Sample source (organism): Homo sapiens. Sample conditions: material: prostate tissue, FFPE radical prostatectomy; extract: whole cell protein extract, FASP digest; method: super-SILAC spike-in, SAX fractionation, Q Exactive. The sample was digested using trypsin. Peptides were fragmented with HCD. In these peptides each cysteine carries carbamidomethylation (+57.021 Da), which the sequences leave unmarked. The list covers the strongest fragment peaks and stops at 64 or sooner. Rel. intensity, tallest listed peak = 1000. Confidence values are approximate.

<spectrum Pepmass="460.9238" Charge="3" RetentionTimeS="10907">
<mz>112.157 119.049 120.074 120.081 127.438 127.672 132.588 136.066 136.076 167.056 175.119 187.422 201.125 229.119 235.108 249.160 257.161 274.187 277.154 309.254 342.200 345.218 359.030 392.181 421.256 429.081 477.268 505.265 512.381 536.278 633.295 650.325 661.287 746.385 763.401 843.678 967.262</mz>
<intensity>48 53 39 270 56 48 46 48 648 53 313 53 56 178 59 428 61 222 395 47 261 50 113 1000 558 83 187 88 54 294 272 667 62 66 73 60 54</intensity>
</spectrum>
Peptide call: YLDLILNDFVR
Match confidence: 0.99
Other contenders: -
Modifications: none
Elemental formula: C65H101N15O18
Intensity explained: 85%
Protein: Lysine--tRNA ligase (KARS1, Q15046)
Location: 231-241
Measured neutral mass: 1379.750 Da
Order taken from the database: Y1-L2
Marked peaks: {"175.119": "y(1) +R", "274.187": "y(2) +V", "421.256": "y(3) +F", "536.278": "y(4) +D", "650.325": "y(5) +N", "763.401": "y(6) +L", "277.154": "b(2) +YL", "392.181": "b(3) +D", "505.265": "b(4) +L", "257.161": "y(2)-NH3", "633.295": "y(5)-NH3", "746.385": "y(6)-NH3", "249.160": "a(2)", "477.268": "a(4)", "201.125": "internal LD-CO", "229.119": "internal LD", "342.200": "internal LDL", "120.081": "imm F", "136.076": "imm Y"}